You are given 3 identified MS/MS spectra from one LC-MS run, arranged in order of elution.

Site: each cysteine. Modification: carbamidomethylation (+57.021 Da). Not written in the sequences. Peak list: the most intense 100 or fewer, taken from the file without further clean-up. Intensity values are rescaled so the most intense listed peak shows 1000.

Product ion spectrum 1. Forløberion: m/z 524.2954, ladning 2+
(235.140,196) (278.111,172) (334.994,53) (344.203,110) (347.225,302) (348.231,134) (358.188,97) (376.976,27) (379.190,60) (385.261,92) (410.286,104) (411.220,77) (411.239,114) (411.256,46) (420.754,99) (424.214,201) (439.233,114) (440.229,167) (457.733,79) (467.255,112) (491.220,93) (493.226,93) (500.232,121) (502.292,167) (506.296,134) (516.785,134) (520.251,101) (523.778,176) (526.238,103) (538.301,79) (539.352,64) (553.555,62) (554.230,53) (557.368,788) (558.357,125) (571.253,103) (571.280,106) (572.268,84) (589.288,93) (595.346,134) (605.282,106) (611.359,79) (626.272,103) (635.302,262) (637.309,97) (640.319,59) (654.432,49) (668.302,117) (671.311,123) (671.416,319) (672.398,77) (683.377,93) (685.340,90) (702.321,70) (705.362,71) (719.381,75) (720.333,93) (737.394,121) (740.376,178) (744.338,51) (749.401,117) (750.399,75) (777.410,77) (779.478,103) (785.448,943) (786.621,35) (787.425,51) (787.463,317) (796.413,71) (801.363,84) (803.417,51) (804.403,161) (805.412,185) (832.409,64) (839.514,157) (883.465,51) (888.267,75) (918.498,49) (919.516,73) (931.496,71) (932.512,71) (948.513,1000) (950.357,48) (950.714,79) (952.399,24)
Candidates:
- VYNNPIVTK	high
Molecular formula: C48H78N12O14
Share of listed intensity explained: 36%
Protein: Peptide methionine sulfoxide reductase MsrA (msrA, A5FNB2)
Protein positions: 144-152
Residues the ladder does not order: P5-I6, V7-K9
Interpreted peaks: 948.513 [y8] | 785.448 [y7] | 557.368 [y5] | 671.416 [y6] | 347.225 [y3] | 235.140 [a2] | 348.231 [y3 M+1] | 571.253 [b5-NH3] | 491.220 [b4] | 931.496 [y8-NH3] | 539.352 [y5-H2O] | 883.465 [b8-H2O] | 411.256 [int. PIVT]

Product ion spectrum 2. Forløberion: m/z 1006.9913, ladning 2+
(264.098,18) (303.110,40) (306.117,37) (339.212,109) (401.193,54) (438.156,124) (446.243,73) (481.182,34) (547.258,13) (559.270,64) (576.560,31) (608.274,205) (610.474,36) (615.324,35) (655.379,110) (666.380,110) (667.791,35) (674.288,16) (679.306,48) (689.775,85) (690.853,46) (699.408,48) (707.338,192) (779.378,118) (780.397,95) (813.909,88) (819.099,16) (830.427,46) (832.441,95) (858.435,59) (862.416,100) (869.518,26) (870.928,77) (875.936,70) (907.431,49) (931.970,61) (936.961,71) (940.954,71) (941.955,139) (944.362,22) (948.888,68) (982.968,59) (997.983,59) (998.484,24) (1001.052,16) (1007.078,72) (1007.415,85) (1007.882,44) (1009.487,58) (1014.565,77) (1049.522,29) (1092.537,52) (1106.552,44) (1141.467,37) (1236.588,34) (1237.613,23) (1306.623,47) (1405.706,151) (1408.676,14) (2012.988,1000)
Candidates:
- ITSCTSGTLKGEAVGLSSMN	fairly high
Molecular formula: C81H141N23O32S2
Share of listed intensity explained: 21%
Protein: tRNA-2-methylthio-N(6)-dimethylallyladenosine synthase (miaB, A5FIU2)
Protein positions: 462-481
Residues the ladder does not order: I1-L9, E12-A13, G15-S18
Interpreted peaks: 608.274 [y6] | 707.338 [y7] | 1405.706 [b14] | 940.954 [b19 2+] | 931.970 [b19-H2O 2+] | 997.983 [prec-H2O 2+] | 1092.537 [y11] | 907.431 [y9] | 1306.623 [b13] | 1106.552 [b11] | 1049.522 [b10] | 998.484 [prec-H2O 2+ M+1] | 264.098 [y2]

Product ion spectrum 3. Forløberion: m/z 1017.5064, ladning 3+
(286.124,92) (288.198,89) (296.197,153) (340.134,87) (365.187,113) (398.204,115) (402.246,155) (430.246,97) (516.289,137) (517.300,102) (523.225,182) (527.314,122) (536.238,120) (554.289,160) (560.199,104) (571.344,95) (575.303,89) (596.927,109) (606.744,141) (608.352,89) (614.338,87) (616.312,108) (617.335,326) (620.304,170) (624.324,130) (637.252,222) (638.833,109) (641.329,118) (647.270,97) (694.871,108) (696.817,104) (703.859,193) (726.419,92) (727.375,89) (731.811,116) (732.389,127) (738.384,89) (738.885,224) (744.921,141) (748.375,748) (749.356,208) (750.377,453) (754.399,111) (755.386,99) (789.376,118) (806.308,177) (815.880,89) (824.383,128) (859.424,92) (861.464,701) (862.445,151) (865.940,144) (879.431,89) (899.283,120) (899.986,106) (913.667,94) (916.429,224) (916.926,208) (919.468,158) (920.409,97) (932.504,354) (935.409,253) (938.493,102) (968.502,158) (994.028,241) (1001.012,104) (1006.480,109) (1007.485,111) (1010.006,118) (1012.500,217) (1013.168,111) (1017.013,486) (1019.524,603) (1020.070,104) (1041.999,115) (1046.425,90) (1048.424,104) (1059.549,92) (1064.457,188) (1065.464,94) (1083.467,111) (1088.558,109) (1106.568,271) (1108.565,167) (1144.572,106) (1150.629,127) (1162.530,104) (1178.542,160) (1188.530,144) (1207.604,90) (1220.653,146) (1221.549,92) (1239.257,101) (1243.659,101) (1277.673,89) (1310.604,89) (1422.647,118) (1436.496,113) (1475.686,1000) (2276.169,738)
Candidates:
- YSGDVDNAIELQNGVAQGLSSAIMTNNLR	high
Molecular formula: C127H208N38O47S
Share of listed intensity explained: 29%
Protein: aldehyde dehydrogenase (NAD(+)) (SAMN05444388_101725, A0A1M6QA88)
Protein positions: 414-442
Residues the ladder does not order: Y1-D6, N7-I9, L11-V15, A16-Q17, G18-L19, L28-R29
Interpreted peaks: 748.375 [y6] | 861.464 [y7] | 1019.524 [y9] | 932.504 [y8] | 617.335 [y5] | 1106.568 [y10] | 935.409 [b9] | 994.028 [y19 2+] | 637.252 [b6] | 1064.457 [b10] | 402.246 [y3] | 516.289 [y4] | 638.833 [y12 2+] | 1088.558 [y10-H2O] | 1065.464 [b10 M+1] | 1046.425 [b10-H2O] | 1207.604 [y23 2+] | 288.198 [y2] | 738.384 [y14 2+]

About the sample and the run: In terms of species, the sample is from Flavobacterium johnsoniae. Sample details: medium: CYE medium. Protease for the digest: trypsin. Instrument used: timsTOF Pro.